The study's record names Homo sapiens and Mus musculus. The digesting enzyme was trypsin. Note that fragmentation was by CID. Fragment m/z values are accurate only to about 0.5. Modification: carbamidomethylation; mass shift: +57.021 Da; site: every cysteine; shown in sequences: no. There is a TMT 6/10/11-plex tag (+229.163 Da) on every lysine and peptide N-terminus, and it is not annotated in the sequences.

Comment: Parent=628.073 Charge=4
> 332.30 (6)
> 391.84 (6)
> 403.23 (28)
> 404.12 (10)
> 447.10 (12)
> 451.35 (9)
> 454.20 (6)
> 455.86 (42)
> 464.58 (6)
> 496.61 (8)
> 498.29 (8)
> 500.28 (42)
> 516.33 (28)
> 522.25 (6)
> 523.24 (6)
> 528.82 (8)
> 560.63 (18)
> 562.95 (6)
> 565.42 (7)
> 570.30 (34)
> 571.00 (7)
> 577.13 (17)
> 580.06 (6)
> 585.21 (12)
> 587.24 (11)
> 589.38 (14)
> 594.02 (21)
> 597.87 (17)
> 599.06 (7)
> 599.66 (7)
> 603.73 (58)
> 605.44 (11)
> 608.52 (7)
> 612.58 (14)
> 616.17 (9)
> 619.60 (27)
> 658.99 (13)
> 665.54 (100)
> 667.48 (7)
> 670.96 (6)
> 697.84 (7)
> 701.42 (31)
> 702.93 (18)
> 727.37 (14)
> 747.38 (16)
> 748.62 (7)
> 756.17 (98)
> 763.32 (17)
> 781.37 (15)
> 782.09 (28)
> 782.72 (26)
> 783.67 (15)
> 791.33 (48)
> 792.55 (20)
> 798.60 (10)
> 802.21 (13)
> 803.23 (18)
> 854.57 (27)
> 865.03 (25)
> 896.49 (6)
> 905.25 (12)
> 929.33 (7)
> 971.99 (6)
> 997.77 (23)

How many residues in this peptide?
The peptide has 20 residues.

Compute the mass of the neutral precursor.
2508.263 Da = 4 × (m/z − 1.00728).

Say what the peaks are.
403.23,y3
516.33,y4
587.24,y5
701.42,y6
670.96,y11²⁺
727.37,y12²⁺
756.17,y13²⁺
791.33,y14²⁺
865.03,y15²⁺
577.13,y15³⁺
565.42,b3
781.37,b5
500.28,b7²⁺
665.54,b10²⁺
854.57,b13²⁺
905.25,b14²⁺
997.77,b16²⁺
763.32,b5-H2O
404.12,y3 13C

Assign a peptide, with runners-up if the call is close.
  YATDTFAGLCHQLTNALVER [almost certain]

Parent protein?
COP9 signalosome complex subunit 3 (COPS3, Q9UNS2, Homo sapiens), residues 95 to 114 (not unique: other genes encoding it, 2).

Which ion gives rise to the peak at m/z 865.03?
You are looking at y15²⁺ at m/z 865.03, which corresponds to the last 15 residues (FAGLCHQLTNALVER), charge 2+.

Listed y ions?
y3, y4, y5, y6, y11, y12, y13, y14 and y15.